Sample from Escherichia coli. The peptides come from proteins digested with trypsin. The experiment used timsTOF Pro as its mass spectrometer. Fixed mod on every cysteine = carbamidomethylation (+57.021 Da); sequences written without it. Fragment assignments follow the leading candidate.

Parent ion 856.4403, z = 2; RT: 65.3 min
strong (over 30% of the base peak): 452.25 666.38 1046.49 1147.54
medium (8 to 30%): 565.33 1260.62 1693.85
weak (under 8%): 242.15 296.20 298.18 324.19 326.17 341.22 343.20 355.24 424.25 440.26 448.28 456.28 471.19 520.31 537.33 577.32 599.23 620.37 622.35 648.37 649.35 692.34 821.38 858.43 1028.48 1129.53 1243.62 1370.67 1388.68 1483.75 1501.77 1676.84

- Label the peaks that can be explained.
  448.28 y4; 577.32 y5 +E; 692.34 y6 +D; 821.38 y7 +E; 1046.49 y9 +PQ; 1147.54 y10 +T; 1260.62 y11 +L; 1388.68 y12 +Q; 1501.77 y13 +I; 324.19 b3 +(pyro)-QVI; 452.25 b4 +Q; 565.33 b5 +L; 666.38 b6 +T; 1028.48 y9-H2O; 1129.53 y10-H2O; 1370.67 y12-H2O; 1483.75 y13-H2O; 648.37 b6-H2O; 649.35 b6-NH3; 296.20 a3; 424.25 a4; 537.33 a5; 242.15 internal-IQ; 341.22 internal-VIQ; 343.20 internal-QLT; 456.28 internal-IQLT; 599.23 internal-PQEDE

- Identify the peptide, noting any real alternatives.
  (pyro)-QVIQLTPQEDESTLK (prob. 99%)